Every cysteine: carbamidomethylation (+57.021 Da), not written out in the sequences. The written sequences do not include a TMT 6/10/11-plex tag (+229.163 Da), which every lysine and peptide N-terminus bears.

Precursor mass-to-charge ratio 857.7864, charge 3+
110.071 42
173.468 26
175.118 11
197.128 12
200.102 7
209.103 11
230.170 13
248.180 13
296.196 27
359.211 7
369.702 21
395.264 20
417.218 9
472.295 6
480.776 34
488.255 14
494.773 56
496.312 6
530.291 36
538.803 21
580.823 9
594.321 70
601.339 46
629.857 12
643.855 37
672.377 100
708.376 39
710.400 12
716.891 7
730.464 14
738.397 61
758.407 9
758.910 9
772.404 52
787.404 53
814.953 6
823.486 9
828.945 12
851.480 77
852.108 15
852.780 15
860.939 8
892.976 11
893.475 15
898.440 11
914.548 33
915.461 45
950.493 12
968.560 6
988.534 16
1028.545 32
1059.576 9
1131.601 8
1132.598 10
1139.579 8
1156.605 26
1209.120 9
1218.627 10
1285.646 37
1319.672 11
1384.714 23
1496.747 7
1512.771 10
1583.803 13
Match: EIEHLHAQVEQLQN(deam)AIANQR
Estimated confidence: 98%
Mods: deamidation on N14 | Formula: C107[13C]4H180N33[15N]O36 | Monoisotopic mass: 2570.3404 Da | Matched intensity: 77% | Cleavages seen: 17 of 19 | From protein: Protein-lysine N-methyltransferase EFM4 (EFM4, G0S6J0) | Taxon: Chaetomium thermophilum
Ions assigned:
110.071 H immonium
175.118 y(1)
200.102 internal AQ
209.103 internal HA
230.170 cleaved tag
359.211 b(1)
369.702 b(4)++
417.218 y(3)
472.295 b(2)
488.255 y(4)
494.773 b(6)++
530.291 b(7)++
594.321 b(8)++
601.339 b(3)
643.855 b(9)++
672.377 y(6)
708.376 b(10)++
710.400 a(4)
738.397 b(4)
772.404 b(11)++
787.404 y(7)
823.486 a(5)
828.945 b(12)++
851.480 b(5)
852.108 p-NH3+++
860.939 y(15)++
892.976 b(13)++
893.475 b(13)++ iso1
898.440 y(8)-NH3
915.461 y(8)
950.493 b(14)++
988.534 b(6)
1028.545 y(9)
1059.576 b(7)
1139.579 y(10)-NH3
1156.605 y(10)
1285.646 y(11)
1384.714 y(12)
1512.771 y(13)
1583.803 y(14)

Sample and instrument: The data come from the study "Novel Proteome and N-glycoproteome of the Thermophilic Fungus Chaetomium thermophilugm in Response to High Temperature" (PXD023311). Species of origin: Thermochaetoides thermophila. Sample conditions: strain: CGMCC 3.17990; material: mycelium; medium: CCM medium; time: 3 days growth; temperature: 30, 50 and 55 °C mixed in one TMT set; fraction: 10. Digest: trypsin. MS/MS on Q Exactive Plus, fragmentation by HCD.